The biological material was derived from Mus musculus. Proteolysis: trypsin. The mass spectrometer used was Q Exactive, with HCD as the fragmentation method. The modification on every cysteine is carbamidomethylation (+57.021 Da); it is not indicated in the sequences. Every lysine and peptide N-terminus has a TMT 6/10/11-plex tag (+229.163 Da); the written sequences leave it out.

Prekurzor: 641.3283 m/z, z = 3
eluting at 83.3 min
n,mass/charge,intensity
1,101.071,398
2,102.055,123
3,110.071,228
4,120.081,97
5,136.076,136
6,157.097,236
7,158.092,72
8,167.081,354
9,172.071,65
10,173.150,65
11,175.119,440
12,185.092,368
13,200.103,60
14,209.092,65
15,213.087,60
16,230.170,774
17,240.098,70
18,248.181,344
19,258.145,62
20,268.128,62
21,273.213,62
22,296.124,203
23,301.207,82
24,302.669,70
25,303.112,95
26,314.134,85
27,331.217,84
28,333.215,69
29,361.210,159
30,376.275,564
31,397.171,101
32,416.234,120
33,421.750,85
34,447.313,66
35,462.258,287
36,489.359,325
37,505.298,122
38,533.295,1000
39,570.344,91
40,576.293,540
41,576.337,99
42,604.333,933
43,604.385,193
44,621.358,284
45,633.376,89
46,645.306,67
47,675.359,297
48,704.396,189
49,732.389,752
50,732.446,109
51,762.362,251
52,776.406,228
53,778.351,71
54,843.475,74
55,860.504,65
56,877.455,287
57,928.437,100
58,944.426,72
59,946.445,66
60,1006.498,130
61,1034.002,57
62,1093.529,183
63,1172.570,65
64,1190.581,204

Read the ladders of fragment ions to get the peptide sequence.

The precursor sits at m/z 641.3283 with charge 3+, so the neutral mass is 1920.963 Da.

y ladder, read from the C-terminal end, beginning with water plus a proton (19.018):
y1 175.119: +156.101 = R
y ion 576.293: +401.174 = residues not identified by this step
y ion 675.359: +99.066 = V
y ion 776.406: +101.047 = T
y ion 877.455: +101.049 = T
y ion 1006.498: +129.043 = E
y ion 1093.529: +87.031 = S
y ion 1190.581: +97.052 = P
Remainder from the last y ion to MH+: 731.39 = residues not identified by this step

b series, read from the N-terminus, beginning at a proton (1.007):
b1 361.210: +360.203 = M with the terminal +229.16
b2 462.258: +101.048 = T
b3 533.295: +71.037 = A
b4 604.333: +71.038 = A
b5 732.389: +128.056 = Q

Combined: MTAAQPSETTV[401.174 Da]R. These steps give only the mass of each gap.

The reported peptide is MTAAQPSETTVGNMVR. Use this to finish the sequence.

- GNMV: calculated 401.173, observed 401.174
Whole peptide: calculated 1920.960 Da, measured 1920.963.

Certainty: 0.99
Fragment matches: 101.071: imm Q, 102.055: imm E, 157.097: VG internal, 158.092: y1-NH3, 167.081: PS-H2O internal, 172.071: GN internal, 175.119: y1, 185.092: PS internal, 200.103: AQ internal, 230.170: intact tag, 258.145: TVG internal, 296.124: PSE-H2O internal, 303.112: GNM internal, 314.134: PSE internal, 333.215: a1, 361.210: b1, 462.258: b2, 505.298: a3, 533.295: b3, 576.293: y5, 576.337: a4, 604.333: b4, 675.359: y6, 704.396: a5, 732.389: b5, 776.406: y7, 877.455: y8, 1006.498: y9, 1093.529: y10, 1172.570: y11-H2O, 1190.581: y11